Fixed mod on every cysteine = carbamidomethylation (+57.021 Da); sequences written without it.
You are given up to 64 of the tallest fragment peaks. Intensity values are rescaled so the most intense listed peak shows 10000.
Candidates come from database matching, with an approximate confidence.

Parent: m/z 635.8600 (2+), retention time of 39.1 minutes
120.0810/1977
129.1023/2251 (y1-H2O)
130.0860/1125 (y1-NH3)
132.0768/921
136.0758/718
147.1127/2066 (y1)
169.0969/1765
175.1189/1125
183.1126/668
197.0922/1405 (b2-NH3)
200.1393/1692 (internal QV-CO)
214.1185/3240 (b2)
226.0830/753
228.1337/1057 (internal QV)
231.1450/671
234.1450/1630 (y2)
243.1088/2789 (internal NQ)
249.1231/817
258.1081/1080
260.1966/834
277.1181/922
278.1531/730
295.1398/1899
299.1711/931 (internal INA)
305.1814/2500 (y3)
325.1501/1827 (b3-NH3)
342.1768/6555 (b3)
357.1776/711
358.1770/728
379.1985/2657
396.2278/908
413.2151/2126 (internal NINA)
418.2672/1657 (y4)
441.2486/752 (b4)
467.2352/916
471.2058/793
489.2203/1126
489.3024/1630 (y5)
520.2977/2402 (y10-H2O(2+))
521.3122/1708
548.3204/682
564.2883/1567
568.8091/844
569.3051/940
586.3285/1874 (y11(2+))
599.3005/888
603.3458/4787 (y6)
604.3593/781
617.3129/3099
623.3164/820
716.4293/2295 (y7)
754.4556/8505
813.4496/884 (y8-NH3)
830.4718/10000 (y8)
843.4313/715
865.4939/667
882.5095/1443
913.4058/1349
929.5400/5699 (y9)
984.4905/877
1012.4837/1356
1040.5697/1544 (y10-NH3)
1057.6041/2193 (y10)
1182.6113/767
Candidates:
1. VNQVNINALASK | 99%
Precursor mass error: +1.1 ppm; Explained intensity: 57%; Bonds covered: 11 of 11; Protein match: Complement factor B (CFB, P00751); Protein positions: 434-445; Organism: Homo sapiens; Precursor neutral mass: 1269.705 Da; Order taken from the database: none

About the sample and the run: The biological source of the sample is Homo sapiens. Ion dissociation was performed by HCD.